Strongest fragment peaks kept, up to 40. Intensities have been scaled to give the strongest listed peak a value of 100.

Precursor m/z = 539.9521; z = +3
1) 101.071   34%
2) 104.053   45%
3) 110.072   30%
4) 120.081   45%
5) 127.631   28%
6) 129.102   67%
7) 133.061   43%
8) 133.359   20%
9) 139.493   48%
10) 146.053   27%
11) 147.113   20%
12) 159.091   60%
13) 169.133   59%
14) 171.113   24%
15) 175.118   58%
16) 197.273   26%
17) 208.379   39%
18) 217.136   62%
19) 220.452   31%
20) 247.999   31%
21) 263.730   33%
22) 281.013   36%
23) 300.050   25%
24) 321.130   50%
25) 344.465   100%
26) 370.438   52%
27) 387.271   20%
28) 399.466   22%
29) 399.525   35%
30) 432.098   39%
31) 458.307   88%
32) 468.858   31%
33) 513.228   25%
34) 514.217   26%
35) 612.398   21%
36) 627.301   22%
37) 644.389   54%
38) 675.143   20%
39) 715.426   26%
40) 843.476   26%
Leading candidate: QHQHLMQAWAIVR (prob. 99%)
Molecular formula: C72H112N24O17S; Error: -0.8 ppm; Cleavages seen: 6 of 12; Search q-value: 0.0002
Explained peaks: 458.307 y4, 159.091 immonium W, 175.118 y1, 644.389 y5, 104.053 immonium M, 101.071 a1, 110.072 immonium H, 514.217 b4-NH3, 715.426 y6, 843.476 y7, 513.228 b4-H2O, 627.301 b5-NH3, 387.271 y3

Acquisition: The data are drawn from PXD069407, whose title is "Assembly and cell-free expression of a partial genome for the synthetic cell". Conditions of this sample: material: cell-free expression reaction (PURE system); time: 16 h at 37 °C; extract: tryptic digest. Cleavage enzyme: trypsin. The measurements were made on Q Exactive.